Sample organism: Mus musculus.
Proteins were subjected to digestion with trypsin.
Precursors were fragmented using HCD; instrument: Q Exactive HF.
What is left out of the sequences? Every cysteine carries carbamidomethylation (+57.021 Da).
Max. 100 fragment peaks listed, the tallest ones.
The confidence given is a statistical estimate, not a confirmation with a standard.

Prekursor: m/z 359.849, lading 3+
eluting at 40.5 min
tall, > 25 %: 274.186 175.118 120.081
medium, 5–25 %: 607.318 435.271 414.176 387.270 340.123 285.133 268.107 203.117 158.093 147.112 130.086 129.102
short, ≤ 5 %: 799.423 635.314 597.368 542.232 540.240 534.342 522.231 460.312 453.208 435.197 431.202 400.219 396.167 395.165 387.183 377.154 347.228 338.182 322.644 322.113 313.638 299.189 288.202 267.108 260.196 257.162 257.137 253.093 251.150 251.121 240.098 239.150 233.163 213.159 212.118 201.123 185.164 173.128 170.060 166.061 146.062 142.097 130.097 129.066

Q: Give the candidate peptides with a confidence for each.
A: FMSDHLSIK
Assignment confidence: 99%

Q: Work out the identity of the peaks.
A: 120.081 (imm F); 130.086 (y1-NH3); 147.112 (y1); 129.102 (y1-H2O); 340.123 (SDH internal); 251.121 (a2); 453.208 (SDHL internal); 347.228 (y3); 322.113 (SDH-H2O internal); 799.423 (y7); 460.312 (y4); 400.219 (y7++); 260.196 (y2); 299.189 (y5++); 338.182 (HLS internal); 597.368 (y5)
Looks chimeric with: FHEQFIVR/3 at m/z 359.19, with 175.118 (y1); 274.186 (y2); 285.133 (b2); 387.270 (y3); 414.176 (b3); 534.342 (y4); 542.232 (b4)